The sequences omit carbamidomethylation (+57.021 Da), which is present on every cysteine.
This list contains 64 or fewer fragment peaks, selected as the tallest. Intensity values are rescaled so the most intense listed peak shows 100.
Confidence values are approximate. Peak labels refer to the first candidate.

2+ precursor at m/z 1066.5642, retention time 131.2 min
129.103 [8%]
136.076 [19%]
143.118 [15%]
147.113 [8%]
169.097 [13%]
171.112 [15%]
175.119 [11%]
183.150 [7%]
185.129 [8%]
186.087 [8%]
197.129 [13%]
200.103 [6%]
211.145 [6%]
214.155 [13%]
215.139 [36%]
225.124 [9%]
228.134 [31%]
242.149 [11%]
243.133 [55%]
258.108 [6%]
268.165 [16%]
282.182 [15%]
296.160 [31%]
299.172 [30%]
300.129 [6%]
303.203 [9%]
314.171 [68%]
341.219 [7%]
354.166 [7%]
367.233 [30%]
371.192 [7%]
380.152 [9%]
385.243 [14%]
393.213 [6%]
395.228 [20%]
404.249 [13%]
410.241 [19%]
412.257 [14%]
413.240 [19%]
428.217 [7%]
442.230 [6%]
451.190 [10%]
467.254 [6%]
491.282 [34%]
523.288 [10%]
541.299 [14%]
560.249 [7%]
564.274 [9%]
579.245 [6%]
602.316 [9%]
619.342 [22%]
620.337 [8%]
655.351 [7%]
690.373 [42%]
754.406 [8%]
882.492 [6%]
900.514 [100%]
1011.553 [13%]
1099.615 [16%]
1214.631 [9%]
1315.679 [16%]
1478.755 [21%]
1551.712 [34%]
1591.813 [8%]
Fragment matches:
y1 +K: 147.11
y3 +GV: 303.20
y4 +T: 404.25
y5 +S: 491.28
y6 +Q: 619.34
y7 +A: 690.37
y9 +PL: 900.51
y11 +AQ: 1099.62
y12 +D: 1214.63
y13 +T: 1315.68
y14 +Y: 1478.76
y15 +I: 1591.81
b2 +EL: 243.13
b3 +A: 314.17
b4 +V: 413.24
b5 +Q: 541.30
y1-H2O: 129.10
y6-NH3: 602.32
y9-H2O: 882.49
y10-NH3: 1011.55
b2-H2O: 225.12
b3-H2O: 296.16
b4-H2O: 395.23
b5-H2O: 523.29
a2: 215.14
a4: 385.24
int. AV-CO: 143.12
int. AV: 171.11
int. PL-CO: 183.15
int. LA: 185.13
int. AQ: 200.10
int. PL: 211.15
int. QI-CO: 214.16
int. VQ: 228.13
int. QI: 242.15
int. PLA: 282.18
int. AVQ: 299.17
int. VQI: 341.22
int. AQPL: 410.24
int. LAVQ: 412.26
Imm-Y: 136.08
What it could be:
1. ELAVQIYTDAQPLAQSTGVK | 99%
Modifications: none; Calculated mass: 2131.1161 Da; Share of listed intensity explained: 77%; Bonds covered: 15 of 19; Protein match: ATP-dependent RNA helicase RhlB (rhlB, B4F1V3); Protein positions: 95-114

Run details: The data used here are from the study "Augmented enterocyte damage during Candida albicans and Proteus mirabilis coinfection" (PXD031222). Species listed for the study: Candida albicans and Proteus mirabilis HI4320. Pellets were bead-beaten in SDS lysis buffer; supernatants were concentrated on C4 SPE. Proteins were reduced, alkylated, acetone-precipitated and digested with trypsin/LysC. Nano-LC on a 50 cm C18 column, positive ESI, Q Exactive HF data-dependent Top15 HCD, label-free. Sample details: strain: HI4320; medium: KBM cell culture medium; treatment: none (unconditioned medium); time: 5 h. Protein digestion was performed with trypsin. Source instrument: Q Exactive HF.